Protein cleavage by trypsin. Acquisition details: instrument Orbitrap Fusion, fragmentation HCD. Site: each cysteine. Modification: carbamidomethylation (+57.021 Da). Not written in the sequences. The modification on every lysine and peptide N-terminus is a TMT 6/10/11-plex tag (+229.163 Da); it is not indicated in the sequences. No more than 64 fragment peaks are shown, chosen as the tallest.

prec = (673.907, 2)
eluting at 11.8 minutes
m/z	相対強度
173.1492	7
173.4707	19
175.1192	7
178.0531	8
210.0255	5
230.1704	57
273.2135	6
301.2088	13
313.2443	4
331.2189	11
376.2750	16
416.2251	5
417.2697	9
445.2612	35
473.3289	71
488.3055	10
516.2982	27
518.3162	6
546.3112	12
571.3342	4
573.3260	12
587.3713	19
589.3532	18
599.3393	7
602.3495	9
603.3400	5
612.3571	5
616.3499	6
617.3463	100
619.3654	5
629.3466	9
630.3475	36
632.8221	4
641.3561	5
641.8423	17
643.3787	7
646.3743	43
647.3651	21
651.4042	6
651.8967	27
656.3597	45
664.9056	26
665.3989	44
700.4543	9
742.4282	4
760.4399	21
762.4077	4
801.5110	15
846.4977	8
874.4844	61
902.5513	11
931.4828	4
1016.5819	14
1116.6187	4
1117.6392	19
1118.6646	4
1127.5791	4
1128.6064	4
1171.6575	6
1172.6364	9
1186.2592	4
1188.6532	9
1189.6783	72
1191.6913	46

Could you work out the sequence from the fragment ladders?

The neutral mass of the precursor (m/z 673.907, 2+) is 1345.799 Da.

Reading from the C-terminal end, the y series starts at water plus a proton (19.018):
y1 376.2750: +357.2572 = K(+229.16)
y2 473.3289: +97.0539 = P
y3 587.3713: +114.0424 = N
y4 700.4543: +113.0830 = L/I
y5 801.5110: +101.0567 = T
y6 902.5513: +101.0403 = T
y7 1016.5819: +114.0306 = N
MH+ - last y ion: 330.22 = T with the terminal +229.16

b ions read from the N-terminal end; the starting point is a proton (1.007):
b1 331.2189: +330.2116 = T with the terminal +229.16
b2 445.2612: +114.0423 = N
b3 546.3112: +101.0500 = T
b4 647.3651: +101.0539 = T
b5 760.4399: +113.0748 = L/I
b6 874.4844: +114.0445 = N
From the last b ion to the whole peptide (MH+, less water): 454.31 = possibly K(+229.16) + P (order not shown)

TNTTLNPK is the matched peptide, and its calculated mass is 1345.797 Da. The steps do not tell L from I, so the letters chosen there are not shown by the ladders.

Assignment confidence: 0.99
Peak labels: y1 (376.2750), y2 (473.3289), y3 (587.3713), y4 (700.4543), y5 (801.5110), y6 (902.5513), y7 (1016.5819), b1 (331.2189), b2 (445.2612), b3 (546.3112), b4 (647.3651), b5 (760.4399), b6 (874.4844), b4-H2O (629.3466), b5-H2O (742.4282), a2 (417.2697), a3 (518.3162), a4 (619.3654), precursor-H2O++ (664.9056), precursor-NH3++ (665.3989), tag ion (230.1704)